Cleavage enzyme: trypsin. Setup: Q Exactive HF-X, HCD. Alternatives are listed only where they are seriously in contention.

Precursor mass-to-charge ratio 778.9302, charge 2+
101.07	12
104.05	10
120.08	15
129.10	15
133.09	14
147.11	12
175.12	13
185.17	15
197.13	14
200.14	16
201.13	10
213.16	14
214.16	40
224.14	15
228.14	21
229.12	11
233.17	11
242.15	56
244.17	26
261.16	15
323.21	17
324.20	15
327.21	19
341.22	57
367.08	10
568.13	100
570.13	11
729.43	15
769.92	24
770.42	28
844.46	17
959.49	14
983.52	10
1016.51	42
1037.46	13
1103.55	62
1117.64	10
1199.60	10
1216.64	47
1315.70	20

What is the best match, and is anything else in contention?
QLVLSGN[+0.9840]DIENVVR
Reliability: near certain, 99%

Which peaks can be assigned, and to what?
101.07,a(1)
175.12,y(1)
185.17,internal-LV-CO
201.13,internal-LS
213.16,internal-LV
214.16,a(2)
224.14,b(2)-H2O
229.12,internal-DI
242.15,b(2)
323.21,b(3)-H2O
324.20,b(3)-NH3
341.22,b(3)
729.43,y(6)
769.92,parent-H2O++
770.42,parent-H2O++ 13C
844.46,y(7)
959.49,y(8)
1016.51,y(9)
1103.55,y(10)
1199.60,y(11)-NH3
1216.64,y(11)
1315.70,y(12)

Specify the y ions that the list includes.
y1, y6, y7, y8, y9, y10, y11 and y12.

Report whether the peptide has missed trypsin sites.
Zero missed sites.

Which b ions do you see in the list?
b2 and b3.